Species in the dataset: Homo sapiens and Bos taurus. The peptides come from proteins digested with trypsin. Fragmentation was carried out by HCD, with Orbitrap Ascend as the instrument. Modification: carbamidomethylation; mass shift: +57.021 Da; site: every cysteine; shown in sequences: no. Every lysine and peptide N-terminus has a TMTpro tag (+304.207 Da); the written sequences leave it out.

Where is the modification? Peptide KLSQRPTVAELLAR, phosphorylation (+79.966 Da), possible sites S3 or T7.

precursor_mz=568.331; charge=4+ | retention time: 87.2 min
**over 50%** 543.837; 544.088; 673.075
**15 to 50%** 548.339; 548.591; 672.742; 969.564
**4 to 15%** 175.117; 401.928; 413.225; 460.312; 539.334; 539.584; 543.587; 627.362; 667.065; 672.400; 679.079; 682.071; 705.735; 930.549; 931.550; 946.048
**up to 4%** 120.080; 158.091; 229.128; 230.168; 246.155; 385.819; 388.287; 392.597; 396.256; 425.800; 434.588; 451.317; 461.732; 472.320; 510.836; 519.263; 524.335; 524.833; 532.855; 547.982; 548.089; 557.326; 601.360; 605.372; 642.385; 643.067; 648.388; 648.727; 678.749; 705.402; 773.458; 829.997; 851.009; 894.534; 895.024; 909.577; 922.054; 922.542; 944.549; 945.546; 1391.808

The fragment evidence, b5+++ at 434.588, y11++ at 627.362 and y9 at 969.564, agrees with S3 but not with T7. With the modification at S3, the peptide reads KLS[Phospho]QRPTVAELLAR.

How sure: firm
Ions assigned:
* 158.091 = y1-NH3
* 175.117 = y1
* 229.128 = y2-NH3
* 246.155 = y2
* 425.800 = b2++
* 434.588 = b5+++
* 460.312 = b3-H3PO4++
* 472.320 = y4
* 524.335 = b4-H3PO4++
* 543.837 = precursor-H3PO4++++
* 544.088 = precursor-H3PO4++++ M+1
* 557.326 = b9+++
* 601.360 = y5
* 627.362 = y11++
* 672.400 = y6
* 851.009 = b10-H3PO4++
* 969.564 = y9